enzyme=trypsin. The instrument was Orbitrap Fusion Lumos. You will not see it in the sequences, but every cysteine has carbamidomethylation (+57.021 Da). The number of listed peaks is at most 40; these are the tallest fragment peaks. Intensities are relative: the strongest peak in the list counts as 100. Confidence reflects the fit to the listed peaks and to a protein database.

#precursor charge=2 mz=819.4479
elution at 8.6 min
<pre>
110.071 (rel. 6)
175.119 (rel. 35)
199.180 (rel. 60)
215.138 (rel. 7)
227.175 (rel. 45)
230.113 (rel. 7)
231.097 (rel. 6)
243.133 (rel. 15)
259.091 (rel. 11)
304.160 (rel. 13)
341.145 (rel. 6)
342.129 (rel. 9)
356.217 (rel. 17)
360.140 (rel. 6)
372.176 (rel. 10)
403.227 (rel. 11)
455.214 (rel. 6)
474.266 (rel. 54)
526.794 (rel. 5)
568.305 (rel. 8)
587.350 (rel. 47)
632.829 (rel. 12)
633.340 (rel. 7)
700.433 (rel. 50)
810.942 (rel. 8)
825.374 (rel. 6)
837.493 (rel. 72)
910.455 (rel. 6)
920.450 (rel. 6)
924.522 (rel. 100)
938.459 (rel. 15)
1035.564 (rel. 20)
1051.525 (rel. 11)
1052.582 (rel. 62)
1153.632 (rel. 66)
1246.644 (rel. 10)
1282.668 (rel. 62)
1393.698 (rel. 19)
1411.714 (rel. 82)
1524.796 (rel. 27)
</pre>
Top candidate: ILEETQSHLIAVER
Conf.: confident, 99%
Modified residues: none | Molecular formula: C71H120N20O24 | Theoretical neutral mass: 1636.8784 Da | Backbone bonds with an ion: 13 of 13 | Measured neutral mass: 1636.881 Da
Interpreted peaks: 110.071 -> H immonium; 175.119 -> y1; 199.180 -> a2; 215.138 -> int LE-CO; 227.175 -> b2; 230.113 -> int TQ; 231.097 -> int ET; 243.133 -> int LE; 259.091 -> int EE; 304.160 -> y2; 342.129 -> int EET-H2O; 356.217 -> b3; 360.140 -> int EET; 372.176 -> int LEE; 403.227 -> y3; 474.266 -> y4; 526.794 -> y9++; 587.350 -> y5; 632.829 -> y11-H2O++; 700.433 -> y6; 837.493 -> y7; 910.455 -> a8; 920.450 -> b8-H2O; 924.522 -> y8; 938.459 -> b8; 1035.564 -> y9-NH3; 1052.582 -> y9; 1153.632 -> y10; 1282.668 -> y11; 1393.698 -> y12-H2O; 1411.714 -> y12; 1524.796 -> y13